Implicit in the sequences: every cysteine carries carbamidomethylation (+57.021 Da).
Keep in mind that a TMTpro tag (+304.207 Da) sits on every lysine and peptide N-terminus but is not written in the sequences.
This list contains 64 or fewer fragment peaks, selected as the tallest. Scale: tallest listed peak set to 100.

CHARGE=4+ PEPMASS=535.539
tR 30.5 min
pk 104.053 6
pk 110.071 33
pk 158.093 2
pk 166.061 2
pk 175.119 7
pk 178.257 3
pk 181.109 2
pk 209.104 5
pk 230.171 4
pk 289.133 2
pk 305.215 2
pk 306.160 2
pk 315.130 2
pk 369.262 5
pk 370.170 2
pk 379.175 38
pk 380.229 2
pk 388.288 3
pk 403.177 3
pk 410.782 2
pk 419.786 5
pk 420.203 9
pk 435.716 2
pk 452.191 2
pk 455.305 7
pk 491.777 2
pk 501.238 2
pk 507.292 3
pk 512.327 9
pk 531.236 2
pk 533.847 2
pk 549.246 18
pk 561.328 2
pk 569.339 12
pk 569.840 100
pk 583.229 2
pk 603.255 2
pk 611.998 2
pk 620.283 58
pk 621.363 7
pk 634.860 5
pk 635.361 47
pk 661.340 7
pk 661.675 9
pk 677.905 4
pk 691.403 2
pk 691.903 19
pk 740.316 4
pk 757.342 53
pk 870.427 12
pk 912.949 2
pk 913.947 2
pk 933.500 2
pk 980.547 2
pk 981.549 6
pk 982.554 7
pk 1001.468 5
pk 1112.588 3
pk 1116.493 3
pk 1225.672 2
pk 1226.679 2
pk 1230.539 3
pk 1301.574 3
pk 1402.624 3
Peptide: KTANDMIHAENMR
Conf.: 99%
Alternatives: none found
Elemental formula: C77[13C]14H153N23[15N]4O27S2; Intensity explained: 84%; Protein: Moesin (Msn, P26041); Location: 538-550; Organism: Mus musculus
Ions assigned:
imm M 104.053
imm H 110.071
y1-NH3 158.093
y1 175.119
int. HA-CO 181.109
int. HA 209.104
y2-NH3 289.133
intact tag 305.215
y2 306.160
int. AEN 315.130
b1++ 369.262
y6-H2O++ 370.170
y6++ 379.175
y3-NH3 403.177
b2-H2O++ 410.782
b2++ 419.786
y3 420.203
y7++ 435.716
int. HAEN 452.191
b3++ 455.305
y8++ 501.238
b8+++ 507.292
b4++ 512.327
y4-H2O 531.236
y4 549.246
b5-NH3++ 561.328
b5++ 569.840
y5-NH3 603.255
b11+++ 611.998
y5 620.283
b6++ 635.361
b7++ 691.903
y6-NH3 740.316
y6 757.342
y7 870.427
y8 1001.468
y9 1116.493
y10 1230.539
y11 1301.574
y12 1402.624

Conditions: Sample: Mus musculus. Sample details: material: heart. Digest: trypsin. How were the spectra acquired? On Orbitrap Fusion Lumos, using HCD.